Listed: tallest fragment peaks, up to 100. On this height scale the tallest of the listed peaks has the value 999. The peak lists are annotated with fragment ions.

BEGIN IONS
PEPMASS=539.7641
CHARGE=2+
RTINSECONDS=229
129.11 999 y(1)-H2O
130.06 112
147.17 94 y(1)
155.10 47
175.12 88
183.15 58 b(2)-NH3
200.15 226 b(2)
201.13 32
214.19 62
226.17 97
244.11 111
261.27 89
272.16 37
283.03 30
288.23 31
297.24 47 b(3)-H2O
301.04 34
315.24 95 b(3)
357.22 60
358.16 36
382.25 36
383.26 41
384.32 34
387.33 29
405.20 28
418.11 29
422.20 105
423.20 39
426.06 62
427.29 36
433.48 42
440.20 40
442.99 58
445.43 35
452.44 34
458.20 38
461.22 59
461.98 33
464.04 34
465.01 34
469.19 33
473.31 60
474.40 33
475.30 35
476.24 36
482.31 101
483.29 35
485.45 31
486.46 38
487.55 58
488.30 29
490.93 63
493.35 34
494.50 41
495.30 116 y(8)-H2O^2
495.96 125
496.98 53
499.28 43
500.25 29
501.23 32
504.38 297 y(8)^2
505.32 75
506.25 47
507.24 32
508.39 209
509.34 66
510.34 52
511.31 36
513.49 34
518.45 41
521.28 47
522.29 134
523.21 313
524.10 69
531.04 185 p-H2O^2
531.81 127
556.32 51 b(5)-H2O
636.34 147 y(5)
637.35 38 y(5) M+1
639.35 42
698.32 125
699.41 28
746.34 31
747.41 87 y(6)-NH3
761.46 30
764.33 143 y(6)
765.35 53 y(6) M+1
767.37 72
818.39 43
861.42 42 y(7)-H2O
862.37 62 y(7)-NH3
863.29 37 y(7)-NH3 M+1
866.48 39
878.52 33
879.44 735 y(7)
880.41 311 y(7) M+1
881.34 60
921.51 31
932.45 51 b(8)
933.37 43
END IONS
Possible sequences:
1. AKDQMEQTK 95%
Calculated mass: 1077.5125 Da
Precursor error: +1.1 ppm
Protein: Disks large-associated protein 5 (DLGAP5, Q15398)
Residues: 157-165
Observed mass: 1077.514 Da
Stretches of unproven order: M5-T8

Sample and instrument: organism=Homo sapiens. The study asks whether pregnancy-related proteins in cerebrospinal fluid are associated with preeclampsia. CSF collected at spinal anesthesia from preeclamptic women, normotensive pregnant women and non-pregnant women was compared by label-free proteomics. Protein cleavage by trypsin. Recorded on Orbitrap Fusion Lumos. Fragment m/z values are accurate only to about 0.5.